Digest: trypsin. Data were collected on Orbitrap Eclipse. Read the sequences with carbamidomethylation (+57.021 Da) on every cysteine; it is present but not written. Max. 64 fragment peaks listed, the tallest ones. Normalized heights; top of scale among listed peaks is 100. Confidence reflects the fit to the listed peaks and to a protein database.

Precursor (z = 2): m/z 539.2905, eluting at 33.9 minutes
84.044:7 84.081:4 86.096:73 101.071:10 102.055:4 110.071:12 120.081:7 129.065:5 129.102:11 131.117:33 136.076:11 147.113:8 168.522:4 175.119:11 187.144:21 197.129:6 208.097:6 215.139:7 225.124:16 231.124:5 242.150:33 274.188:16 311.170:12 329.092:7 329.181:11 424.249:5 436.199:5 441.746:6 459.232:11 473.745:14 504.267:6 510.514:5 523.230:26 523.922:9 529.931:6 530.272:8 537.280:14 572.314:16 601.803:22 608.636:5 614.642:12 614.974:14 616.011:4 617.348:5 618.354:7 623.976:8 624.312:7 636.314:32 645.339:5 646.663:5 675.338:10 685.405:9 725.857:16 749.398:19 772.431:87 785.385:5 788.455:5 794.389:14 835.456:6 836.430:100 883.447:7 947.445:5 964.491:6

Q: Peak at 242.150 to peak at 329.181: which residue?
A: The observed gap, 87.031, agrees with the residue mass of serine (S), 87.032.

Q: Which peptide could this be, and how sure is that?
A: LQSILSNM[Oxidation]R
Probability correct: 99%

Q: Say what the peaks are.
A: 175.119: y1, 436.199: y3, 523.230: y4, 636.314: y5, 749.398: y6, 836.430: y7, 964.491: y8, 242.150: b2, 329.181: b3, 459.232: y4-64, 572.314: y5-64, 772.431: y7-64, 473.745: y8-18^2, 225.124: b2-17, 311.170: b3-18, 84.044: Imm-Q-17, 86.096: Imm-L/I, 101.071: Imm-Q

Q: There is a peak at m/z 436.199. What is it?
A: The signal at m/z 436.199 corresponds to y3, namely the last 3 residues (NMR), charge 1+.

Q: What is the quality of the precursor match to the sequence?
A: Theoretical m/z = 539.2897, thus error = +1.5 ppm.

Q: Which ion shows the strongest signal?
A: What appears at m/z 836.430 is y7, namely the last 7 residues (SILSNMR), charge 1+.

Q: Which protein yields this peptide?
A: Signal peptidase complex subunit 2 (TGME49_229030, S8GKQ0), residues 42 to 50.